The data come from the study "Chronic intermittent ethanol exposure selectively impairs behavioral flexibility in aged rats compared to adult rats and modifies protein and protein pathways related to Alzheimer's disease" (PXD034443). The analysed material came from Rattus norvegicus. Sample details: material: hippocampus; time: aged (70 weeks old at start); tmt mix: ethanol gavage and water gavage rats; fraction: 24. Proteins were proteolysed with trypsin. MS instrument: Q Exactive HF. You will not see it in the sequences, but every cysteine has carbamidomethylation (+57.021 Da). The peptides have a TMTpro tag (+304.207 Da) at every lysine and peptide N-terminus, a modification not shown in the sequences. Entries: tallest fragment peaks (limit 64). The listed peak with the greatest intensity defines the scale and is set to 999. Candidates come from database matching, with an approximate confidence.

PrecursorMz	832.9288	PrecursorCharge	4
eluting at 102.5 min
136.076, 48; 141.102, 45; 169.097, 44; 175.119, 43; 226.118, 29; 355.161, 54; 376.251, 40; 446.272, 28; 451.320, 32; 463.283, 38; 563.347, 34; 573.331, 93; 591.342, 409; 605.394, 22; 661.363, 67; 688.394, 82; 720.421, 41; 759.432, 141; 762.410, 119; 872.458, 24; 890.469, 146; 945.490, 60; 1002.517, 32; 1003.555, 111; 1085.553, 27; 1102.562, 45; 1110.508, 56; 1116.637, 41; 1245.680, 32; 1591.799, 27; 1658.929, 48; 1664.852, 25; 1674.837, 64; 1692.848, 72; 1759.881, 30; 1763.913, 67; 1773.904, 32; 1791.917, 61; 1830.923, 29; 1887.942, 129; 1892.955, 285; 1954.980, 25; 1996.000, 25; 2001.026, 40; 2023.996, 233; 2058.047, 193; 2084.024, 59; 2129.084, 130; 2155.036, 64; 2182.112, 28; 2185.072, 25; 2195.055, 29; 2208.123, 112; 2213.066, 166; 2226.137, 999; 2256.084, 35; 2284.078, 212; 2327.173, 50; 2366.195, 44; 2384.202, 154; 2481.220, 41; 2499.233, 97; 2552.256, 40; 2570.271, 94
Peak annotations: -
Call: unidentified